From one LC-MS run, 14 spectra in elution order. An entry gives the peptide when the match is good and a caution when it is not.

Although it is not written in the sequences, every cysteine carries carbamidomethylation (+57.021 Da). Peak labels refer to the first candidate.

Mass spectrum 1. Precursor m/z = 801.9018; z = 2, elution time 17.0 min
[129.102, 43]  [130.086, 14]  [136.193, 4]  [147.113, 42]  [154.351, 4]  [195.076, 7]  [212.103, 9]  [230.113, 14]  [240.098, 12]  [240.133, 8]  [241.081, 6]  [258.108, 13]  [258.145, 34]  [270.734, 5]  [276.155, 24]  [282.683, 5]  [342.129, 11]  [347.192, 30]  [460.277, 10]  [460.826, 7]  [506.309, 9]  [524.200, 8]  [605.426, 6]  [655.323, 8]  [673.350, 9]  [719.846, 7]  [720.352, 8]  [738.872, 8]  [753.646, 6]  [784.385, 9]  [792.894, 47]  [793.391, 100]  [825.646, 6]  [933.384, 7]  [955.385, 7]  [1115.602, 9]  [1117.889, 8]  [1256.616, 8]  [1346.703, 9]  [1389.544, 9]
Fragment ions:
129.10,y1-H2O
130.09,y1-NH3
147.11,y1
230.11,a2
240.10,b2-H2O
241.08,b2-NH3
258.11,b2
258.15,y2-H2O
276.16,y2
342.13,b3-NH3
347.19,y3
460.28,y4
655.32,b12-H2O++
673.35,y12++
719.85,b13-H2O++
720.35,b13-H2O++ iso1
792.89,parent-H2O++
793.39,parent-NH3++
1115.60,y10
1256.62,b11
Best candidate: QETEAEDRALLAEK, 0.90
Chemical formula: C66H111N19O27
Calculated monoisotopic mass: 1601.7897 Da
Cleavages seen: 6 of 13
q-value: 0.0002
Protein match: DNA-binding protein (VSAL_I2145, B6EIG2)
Location: 44-57
Measured neutral mass: 1601.789 Da
Order not fixed by the main ion series: Q1-E2, T3-E4, A5-L10

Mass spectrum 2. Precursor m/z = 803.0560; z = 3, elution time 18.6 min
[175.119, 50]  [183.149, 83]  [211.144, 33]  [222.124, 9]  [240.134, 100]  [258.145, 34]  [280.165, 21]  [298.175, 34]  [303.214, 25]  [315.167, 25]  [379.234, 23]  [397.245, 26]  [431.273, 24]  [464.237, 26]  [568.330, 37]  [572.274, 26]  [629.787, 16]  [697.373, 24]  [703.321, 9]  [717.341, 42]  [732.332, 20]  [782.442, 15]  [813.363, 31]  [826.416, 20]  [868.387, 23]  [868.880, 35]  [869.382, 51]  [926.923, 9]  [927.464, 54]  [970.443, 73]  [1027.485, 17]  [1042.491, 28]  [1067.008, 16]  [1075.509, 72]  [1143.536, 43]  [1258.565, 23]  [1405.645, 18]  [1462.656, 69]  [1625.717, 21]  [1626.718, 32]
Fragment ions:
175.12,y1
183.15,int. PI-CO
211.14,int. PI
240.13,b2-H2O
258.15,b2
280.17,int. PIS-H2O
298.18,int. PIS
303.21,y2
315.17,int. SVQ
397.25,int. PISV
431.27,y3
464.24,y7++
568.33,y4
572.27,y9++
629.79,y10++
697.37,y5
703.32,y11++
717.34,y18+++
732.33,b13-NH3++
782.44,b7
813.36,y13++
826.42,y6
868.39,y14-H2O++
868.88,y14-NH3++
869.38,y14-NH3++ iso1
926.92,y15++
927.46,y7
970.44,y16++
1042.49,y8
1075.51,y18++
1143.54,y9
1258.57,y10
1405.65,y11
1462.66,y12
1625.72,y13
1626.72,y13 iso1
Best candidate: KEPISVQYGFDTDTEEHQKR, 0.99
Chemical formula: C104H159N29O37
Calculated monoisotopic mass: 2406.1452 Da
Cleavages seen: 16 of 19
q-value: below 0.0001
Protein match: Exodeoxyribonuclease III (xthA, B6EH65)
Location: 71-90
Measured neutral mass: 2406.146 Da
Order not fixed by the main ion series: K1-E2, P3-I4, V6-Q7

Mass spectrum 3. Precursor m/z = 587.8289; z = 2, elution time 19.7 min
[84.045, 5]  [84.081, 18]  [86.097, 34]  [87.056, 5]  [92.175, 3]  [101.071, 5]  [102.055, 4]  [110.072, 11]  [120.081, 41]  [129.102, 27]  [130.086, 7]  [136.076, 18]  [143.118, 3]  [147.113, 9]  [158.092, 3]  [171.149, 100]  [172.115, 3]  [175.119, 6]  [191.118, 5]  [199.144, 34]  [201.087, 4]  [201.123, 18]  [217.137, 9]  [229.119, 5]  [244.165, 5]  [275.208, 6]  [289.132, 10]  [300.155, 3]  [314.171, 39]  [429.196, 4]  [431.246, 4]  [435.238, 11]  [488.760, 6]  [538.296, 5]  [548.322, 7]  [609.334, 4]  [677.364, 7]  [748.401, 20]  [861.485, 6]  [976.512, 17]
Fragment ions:
84.05,Imm-E-H2O
84.08,Imm-K-NH3
86.10,Imm-L/I
102.06,Imm-E
129.10,y1-H2O
130.09,y1-NH3
147.11,y1
171.15,a2
199.14,b2
201.09,int. AE
201.12,int. DI-CO
229.12,int. DI
275.21,y2
289.13,int. CK
300.16,int. DIA
314.17,b3
429.20,int. DIAE
431.25,y7++
435.24,y3
488.76,y8++
538.30,y9++
548.32,y4
677.36,y5
748.40,y6
861.49,y7
976.51,y8
Best candidate: VVDIAEICKK, 0.99
Chemical formula: C51H91N13O16S
Calculated monoisotopic mass: 1173.6427 Da
Cleavages seen: 9 of 9
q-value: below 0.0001
Protein match: Cystathionine gamma-synthase (O-succinylhomoserin (Thiol)-lyase) (metB, B6EMM7)
Location: 154-163
Measured neutral mass: 1173.643 Da
Order not fixed by the main ion series: none

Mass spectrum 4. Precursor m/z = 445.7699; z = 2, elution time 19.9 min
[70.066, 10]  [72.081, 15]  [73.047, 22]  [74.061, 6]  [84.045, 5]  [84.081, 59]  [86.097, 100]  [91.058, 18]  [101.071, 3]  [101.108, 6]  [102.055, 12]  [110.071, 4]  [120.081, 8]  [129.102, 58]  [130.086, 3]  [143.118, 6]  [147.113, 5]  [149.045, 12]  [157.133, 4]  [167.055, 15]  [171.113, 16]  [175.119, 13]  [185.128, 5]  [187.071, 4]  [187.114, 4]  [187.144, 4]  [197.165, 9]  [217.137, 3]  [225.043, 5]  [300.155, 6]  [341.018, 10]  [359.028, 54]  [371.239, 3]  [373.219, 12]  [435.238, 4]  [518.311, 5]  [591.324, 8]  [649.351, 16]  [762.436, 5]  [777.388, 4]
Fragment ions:
72.08,Imm-V
84.08,Imm-K-NH3
86.10,Imm-L/I
101.11,a1
175.12,y1
518.31,y4
649.35,y5
762.44,y6
Best candidate: KIMLMVR, 0.99
Chemical formula: C39H75N11O8S2
Calculated monoisotopic mass: 889.5242 Da
Cleavages seen: 4 of 6
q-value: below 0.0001
Protein match: 6-phosphogluconate dehydrogenase, decarboxylating (gnd, B6ERV5)
Location: 69-75
Measured neutral mass: 889.525 Da
Order not fixed by the main ion series: L4-V6

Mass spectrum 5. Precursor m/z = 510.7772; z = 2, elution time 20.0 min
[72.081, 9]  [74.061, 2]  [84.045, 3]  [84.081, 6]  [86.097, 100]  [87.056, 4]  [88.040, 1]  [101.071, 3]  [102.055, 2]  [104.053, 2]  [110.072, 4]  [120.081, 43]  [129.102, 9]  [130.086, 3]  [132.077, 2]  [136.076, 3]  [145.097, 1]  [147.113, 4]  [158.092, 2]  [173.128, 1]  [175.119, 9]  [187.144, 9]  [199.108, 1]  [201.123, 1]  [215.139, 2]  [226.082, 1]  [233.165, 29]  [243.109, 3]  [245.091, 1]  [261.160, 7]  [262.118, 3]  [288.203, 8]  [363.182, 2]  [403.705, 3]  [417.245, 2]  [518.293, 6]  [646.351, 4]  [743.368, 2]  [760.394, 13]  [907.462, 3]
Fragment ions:
74.06,Imm-T
84.05,Imm-E-H2O
86.10,Imm-L/I
87.06,Imm-N
101.07,Imm-Q
102.06,Imm-E
120.08,Imm-F
158.09,y1-NH3
175.12,y1
233.17,a2
243.11,int. NQ
261.16,b2
262.12,int. FN
288.20,y2
417.25,y3
518.29,y4
646.35,y5
743.37,y6-NH3
760.39,y6
907.46,y7
Best candidate: IFNQTEIR, 0.99
Chemical formula: C45H73N13O14
Calculated monoisotopic mass: 1019.5400 Da
Cleavages seen: 7 of 7
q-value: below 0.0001
Protein match: UPF0502 protein VSAL_II0605 (VSAL_II0605, B6ERM6)
Location: 3-10
Measured neutral mass: 1019.540 Da
Order not fixed by the main ion series: none

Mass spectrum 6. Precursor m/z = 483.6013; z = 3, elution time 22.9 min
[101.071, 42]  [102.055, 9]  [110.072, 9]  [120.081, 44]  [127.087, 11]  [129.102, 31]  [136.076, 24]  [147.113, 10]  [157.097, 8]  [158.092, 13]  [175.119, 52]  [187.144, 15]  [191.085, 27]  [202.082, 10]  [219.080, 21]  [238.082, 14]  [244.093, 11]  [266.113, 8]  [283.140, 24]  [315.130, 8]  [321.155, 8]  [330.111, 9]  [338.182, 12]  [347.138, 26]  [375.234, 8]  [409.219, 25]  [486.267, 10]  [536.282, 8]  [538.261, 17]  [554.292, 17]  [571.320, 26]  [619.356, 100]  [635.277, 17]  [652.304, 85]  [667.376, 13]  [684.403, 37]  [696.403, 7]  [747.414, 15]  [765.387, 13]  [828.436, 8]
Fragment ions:
101.07,Imm-Q
102.06,Imm-E
120.08,b2-H2O++
136.08,Imm-Y
158.09,y1-NH3
175.12,y1
202.08,int. SN
244.09,int. NE
315.13,int. NEA
321.16,y2-NH3
338.18,y2
409.22,y3
538.26,y4
554.29,b5-NH3
571.32,b5
635.28,y5-NH3
652.30,y5
667.38,b6-NH3
684.40,b6
765.39,y6
Best candidate: KQISNLLNEAYR, 0.99
Chemical formula: C63H105N19O20
Calculated monoisotopic mass: 1447.7783 Da
Cleavages seen: 7 of 11
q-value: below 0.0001
Protein match: DNA-directed RNA polymerase subunit beta' (rpoC, B6ENR2)
Location: 599-610
Measured neutral mass: 1447.782 Da
Order not fixed by the main ion series: K1-N5

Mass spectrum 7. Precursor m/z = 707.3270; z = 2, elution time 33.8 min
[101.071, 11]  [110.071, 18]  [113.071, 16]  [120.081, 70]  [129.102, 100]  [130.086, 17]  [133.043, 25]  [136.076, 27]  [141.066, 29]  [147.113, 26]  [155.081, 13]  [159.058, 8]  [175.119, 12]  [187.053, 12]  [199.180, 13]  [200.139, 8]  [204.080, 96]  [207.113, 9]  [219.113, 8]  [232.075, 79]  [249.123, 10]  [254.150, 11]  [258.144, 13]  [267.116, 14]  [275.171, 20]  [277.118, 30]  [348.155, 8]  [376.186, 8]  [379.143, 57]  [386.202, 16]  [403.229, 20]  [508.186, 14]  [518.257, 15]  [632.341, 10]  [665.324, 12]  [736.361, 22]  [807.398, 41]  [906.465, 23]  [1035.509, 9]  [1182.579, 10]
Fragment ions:
101.07,Imm-Q
120.08,Imm-F
129.10,y1-H2O
130.09,y1-NH3
133.04,a1
147.11,y1
200.14,y2-H2O
204.08,a2
219.11,int. AF
232.08,b2
249.12,int. FE-CO
258.14,y3-NH3
275.17,y3
277.12,int. FE
348.16,int. AFE
376.19,int. FEV
379.14,b3
386.20,y4-NH3
403.23,y4
508.19,b4
518.26,y5
665.32,y6
736.36,y7
807.40,y8
906.47,y9
1035.51,y10
1182.58,y11
Best candidate: CAFEVAAFDQGAK, 0.99
Chemical formula: C62H92N16O20S
Calculated monoisotopic mass: 1412.6395 Da
Cleavages seen: 10 of 12
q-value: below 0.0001
Protein match: Ornithine carbamoyltransferase (argI, B6EMS6)
Location: 62-74
Measured neutral mass: 1412.639 Da
Order not fixed by the main ion series: C1-A2, G11-A12

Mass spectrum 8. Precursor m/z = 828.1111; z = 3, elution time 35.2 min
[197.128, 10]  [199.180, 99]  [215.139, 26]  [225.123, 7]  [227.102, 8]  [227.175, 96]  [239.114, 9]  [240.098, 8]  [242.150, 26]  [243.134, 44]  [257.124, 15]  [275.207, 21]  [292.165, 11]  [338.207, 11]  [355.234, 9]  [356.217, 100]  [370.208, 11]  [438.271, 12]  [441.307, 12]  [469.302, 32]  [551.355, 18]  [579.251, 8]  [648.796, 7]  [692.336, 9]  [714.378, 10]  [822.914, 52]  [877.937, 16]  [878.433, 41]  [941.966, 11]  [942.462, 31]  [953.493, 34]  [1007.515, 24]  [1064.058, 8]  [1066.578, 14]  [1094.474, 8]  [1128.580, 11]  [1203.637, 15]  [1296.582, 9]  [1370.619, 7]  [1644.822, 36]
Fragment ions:
199.18,a2
215.14,int. LE-CO
225.12,int. LE-H2O
227.10,int. PE
227.18,b2
242.15,int. LQ
243.13,int. LE
257.12,int. QQ
275.21,y2
292.17,int. YK
338.21,b3-H2O
355.23,int. ILQ
356.22,b3
370.21,int. LQQ
438.27,y3
441.31,a4
469.30,b4
551.36,y4
579.25,int. PESQH
692.34,int. PESQHI
822.91,y14++
877.94,y15-H2O++
878.43,y15-NH3++
941.97,y16-H2O++
942.46,y16-NH3++
953.49,y8
1007.52,y17++
1064.06,y18++
1066.58,y9
1128.58,y19++
1203.64,y10
1644.82,y14
Best candidate: ILEILQQPESQHISAEDLYKK, 0.99
Chemical formula: C111H180N28O36
Calculated monoisotopic mass: 2481.3115 Da
Cleavages seen: 10 of 20
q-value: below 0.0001
Protein match: Ferric uptake regulation protein (fur, B6EHL8)
Location: 22-42
Measured neutral mass: 2481.311 Da
Order not fixed by the main ion series: L5-Q7, P8-Q11, S14-D17

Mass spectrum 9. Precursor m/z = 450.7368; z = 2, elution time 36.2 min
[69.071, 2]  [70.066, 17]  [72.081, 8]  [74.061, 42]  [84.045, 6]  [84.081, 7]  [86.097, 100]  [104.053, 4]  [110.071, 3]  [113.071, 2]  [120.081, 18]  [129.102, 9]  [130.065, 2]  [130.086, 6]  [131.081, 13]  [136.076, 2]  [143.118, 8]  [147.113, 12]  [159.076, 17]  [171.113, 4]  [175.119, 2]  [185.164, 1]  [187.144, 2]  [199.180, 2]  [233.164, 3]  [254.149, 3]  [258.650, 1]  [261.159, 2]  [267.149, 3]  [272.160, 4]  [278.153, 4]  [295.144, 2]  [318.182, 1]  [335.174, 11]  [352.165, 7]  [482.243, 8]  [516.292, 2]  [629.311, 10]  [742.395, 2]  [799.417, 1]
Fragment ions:
74.06,a1
84.08,Imm-K-NH3
86.10,Imm-L/I
104.05,Imm-M
120.08,Imm-F
129.10,y1-H2O
130.09,y1-NH3
131.08,a2
143.12,int. GI-CO
147.11,y1
159.08,b2
171.11,int. GI
233.16,int. IF-CO
254.15,b3-H2O
261.16,int. IF
267.15,int. FF-CO
272.16,b3
278.15,y2
295.14,int. FF
318.18,int. GIF
335.17,y3
352.17,int. FFG
482.24,y4
629.31,y5
742.40,y6
799.42,y7
Best candidate: TGIFFGMK, 0.99
Chemical formula: C43H65N9O10S
Calculated monoisotopic mass: 899.4575 Da
Cleavages seen: 7 of 7
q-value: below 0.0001
Protein match: Tryptophan synthase beta chain (trpB, B6EJA3)
Location: 275-282
Measured neutral mass: 899.459 Da
Order not fixed by the main ion series: none

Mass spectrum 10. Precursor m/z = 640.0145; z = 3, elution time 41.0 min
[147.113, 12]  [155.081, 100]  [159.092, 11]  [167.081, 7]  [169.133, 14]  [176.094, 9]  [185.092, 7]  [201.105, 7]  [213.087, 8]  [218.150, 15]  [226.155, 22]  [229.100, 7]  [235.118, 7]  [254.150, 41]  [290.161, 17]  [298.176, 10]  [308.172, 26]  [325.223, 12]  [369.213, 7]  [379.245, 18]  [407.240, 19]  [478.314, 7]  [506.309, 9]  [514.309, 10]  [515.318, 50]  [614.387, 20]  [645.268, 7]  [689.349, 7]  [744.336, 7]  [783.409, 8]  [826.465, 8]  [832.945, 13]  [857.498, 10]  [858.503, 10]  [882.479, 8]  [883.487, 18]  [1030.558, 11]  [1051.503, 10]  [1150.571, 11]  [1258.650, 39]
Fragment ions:
147.11,y1
155.08,b2
167.08,int. PS-H2O
185.09,int. PS
201.11,int. PM-CO
213.09,int. PD
218.15,y2
226.16,a3
229.10,int. PM
235.12,int. HP
254.15,b3
298.18,int. PSL
308.17,int. GLH
369.21,int. PSLA
407.24,int. VGLH
515.32,y5
614.39,y6
645.27,int. PMFGPD
689.35,y13-H2O++
783.41,y15++
826.47,y8
832.95,y16++
882.48,y17++
883.49,y9
1030.56,y10
1258.65,y12
Best candidate: GPVVGLHPMFGPDVPSLAK, 0.99
Chemical formula: C89H140N22O23S
Calculated monoisotopic mass: 1917.0182 Da
Cleavages seen: 11 of 18
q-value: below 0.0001
Protein match: T-protein (tyrA, B6EGC4)
Location: 191-209
Measured neutral mass: 1917.022 Da
Order not fixed by the main ion series: G1-P2, G5-H7, P8-M9, P12-D13, P15-L17

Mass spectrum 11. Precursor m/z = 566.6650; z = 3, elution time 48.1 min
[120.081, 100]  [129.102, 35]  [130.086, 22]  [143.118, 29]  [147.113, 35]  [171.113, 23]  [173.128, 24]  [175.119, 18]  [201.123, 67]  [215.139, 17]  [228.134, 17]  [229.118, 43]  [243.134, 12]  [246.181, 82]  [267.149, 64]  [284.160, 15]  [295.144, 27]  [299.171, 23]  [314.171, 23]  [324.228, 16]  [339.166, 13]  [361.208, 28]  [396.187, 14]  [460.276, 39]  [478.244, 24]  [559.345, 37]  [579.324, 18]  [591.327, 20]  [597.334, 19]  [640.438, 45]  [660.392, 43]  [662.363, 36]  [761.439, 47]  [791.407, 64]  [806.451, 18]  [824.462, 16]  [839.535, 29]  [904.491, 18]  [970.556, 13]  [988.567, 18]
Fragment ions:
129.10,y1-H2O
130.09,y1-NH3
143.12,a2
147.11,y1
171.11,b2
228.13,int. GIG
246.18,y2
299.17,int. QGL
314.17,int. VVD
361.21,y3
460.28,y4
559.35,y5
579.32,b7-H2O
597.33,b7
660.39,y6
761.44,y7
806.45,b10-H2O
824.46,b10
970.56,y10-H2O
988.57,y10
Best candidate: LGIGAQGLGGLTTVVDVK, 0.99
Chemical formula: C75H132N20O24
Calculated monoisotopic mass: 1696.9723 Da
Cleavages seen: 11 of 17
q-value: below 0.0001
Protein match: Fumarate hydratase class I (VSAL_I1347, B6EKE8)
Location: 252-269
Measured neutral mass: 1696.973 Da
Order not fixed by the main ion series: L1-G2, I3-G7
Likely also present: DLIEAIAMTR [z=2] - y1 175.12, b2 229.12, y4 478.24, y5 591.33, y6 662.36, y7 791.41, y8 904.49

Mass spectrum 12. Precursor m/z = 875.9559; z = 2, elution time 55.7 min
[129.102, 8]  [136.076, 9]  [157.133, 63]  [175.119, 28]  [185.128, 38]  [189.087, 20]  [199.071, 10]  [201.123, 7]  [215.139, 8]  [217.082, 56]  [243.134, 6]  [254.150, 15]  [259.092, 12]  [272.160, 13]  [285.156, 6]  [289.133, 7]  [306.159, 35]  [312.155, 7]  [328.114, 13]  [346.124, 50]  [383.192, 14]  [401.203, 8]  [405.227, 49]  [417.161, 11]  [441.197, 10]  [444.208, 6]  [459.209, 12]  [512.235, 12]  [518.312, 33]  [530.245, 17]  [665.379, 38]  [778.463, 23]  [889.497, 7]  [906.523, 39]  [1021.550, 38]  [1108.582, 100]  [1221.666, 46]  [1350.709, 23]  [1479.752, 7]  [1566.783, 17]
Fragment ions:
157.13,a2
175.12,y1
185.13,b2
189.09,int. SE-CO
199.07,int. SE-H2O
201.12,int. IS
215.14,int. EL-CO
217.08,int. SE
243.13,int. EL
254.15,b3-H2O
259.09,int. EE
272.16,b3
289.13,y2-NH3
306.16,y2
328.11,int. SEE-H2O
346.12,int. SEE
383.19,b4-H2O
401.20,b4
405.23,y3
444.21,int. LSDQ
459.21,int. ISEE
512.24,b5-H2O
518.31,y4
530.25,b5
665.38,y5
778.46,y6
889.50,y7-NH3
906.52,y7
1021.55,y8
1108.58,y9
1221.67,y10
1350.71,y11
1479.75,y12
1566.78,y13
Best candidate: AISEELSDQLFIVMR, 0.99
Chemical formula: C77H127N19O25S
Calculated monoisotopic mass: 1749.8971 Da
Cleavages seen: 13 of 14
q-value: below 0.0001
Protein match: Phospho-2-dehydro-3-deoxyheptonate aldolase (aroF, B6EGC3)
Location: 79-93
Measured neutral mass: 1749.897 Da
Order not fixed by the main ion series: A1-I2

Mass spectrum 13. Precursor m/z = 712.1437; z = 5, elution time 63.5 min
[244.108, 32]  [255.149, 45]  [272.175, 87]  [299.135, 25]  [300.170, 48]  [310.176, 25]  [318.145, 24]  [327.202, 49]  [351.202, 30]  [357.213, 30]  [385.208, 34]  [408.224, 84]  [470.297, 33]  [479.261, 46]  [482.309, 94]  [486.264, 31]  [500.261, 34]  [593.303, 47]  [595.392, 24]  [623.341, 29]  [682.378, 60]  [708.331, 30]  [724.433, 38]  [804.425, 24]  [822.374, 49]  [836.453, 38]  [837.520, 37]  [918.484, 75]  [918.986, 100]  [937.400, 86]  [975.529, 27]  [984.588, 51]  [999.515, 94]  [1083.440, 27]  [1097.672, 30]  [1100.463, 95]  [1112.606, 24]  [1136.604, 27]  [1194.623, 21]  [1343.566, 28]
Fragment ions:
244.11,int. GW
318.15,int. PGY
351.20,y3
357.21,b3
408.22,y4
470.30,b4
479.26,y5
500.26,b9++
593.30,y6
682.38,b6
708.33,y7
822.37,y8
836.45,b8
937.40,y9
999.52,b9
1083.44,y10-NH3
1100.46,y10
1112.61,b10
1343.57,y12
Best candidate: LKDLPDPGYIAESLSQTINSAGWYDNDNAGFGK, 0.90
Chemical formula: C158H234N40O54
Calculated monoisotopic mass: 3555.6794 Da
Cleavages seen: 15 of 32
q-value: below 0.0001
Protein match: Extracellular protein (VSAL_II0252, B6EQM9)
Location: 219-251
Measured neutral mass: 3555.682 Da
Order not fixed by the main ion series: L1-D3, P5-D6, P7-G8, A11-A21, G22-W23, F31-K33

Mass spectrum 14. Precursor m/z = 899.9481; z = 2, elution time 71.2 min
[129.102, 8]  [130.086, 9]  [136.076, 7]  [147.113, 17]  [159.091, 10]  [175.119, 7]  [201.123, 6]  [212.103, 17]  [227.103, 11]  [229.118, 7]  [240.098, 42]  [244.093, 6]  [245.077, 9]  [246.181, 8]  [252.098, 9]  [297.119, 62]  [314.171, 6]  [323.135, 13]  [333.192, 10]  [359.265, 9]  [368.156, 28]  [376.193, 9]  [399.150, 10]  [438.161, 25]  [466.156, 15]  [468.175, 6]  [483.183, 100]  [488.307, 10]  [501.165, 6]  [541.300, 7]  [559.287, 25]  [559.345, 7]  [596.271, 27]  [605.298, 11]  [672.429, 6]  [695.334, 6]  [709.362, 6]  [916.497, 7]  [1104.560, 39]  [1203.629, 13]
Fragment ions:
129.10,y1-H2O
130.09,y1-NH3
147.11,y1
159.09,Imm-W
333.19,y2
559.29,y4
Best candidate: QLPEGDSLTWLPEWK, 0.60
Measured neutral mass: 1797.882 Da

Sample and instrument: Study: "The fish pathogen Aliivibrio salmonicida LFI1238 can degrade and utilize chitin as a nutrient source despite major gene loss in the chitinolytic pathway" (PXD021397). This one is from Aliivibrio salmonicida LFI1238. Sample details: strain: LFI1238; medium: minimal medium with 1% beta-chitin as sole carbon source; time: mid-exponential phase. The digestion used trypsin. Fragmentation by HCD; spectra measured on Q Exactive.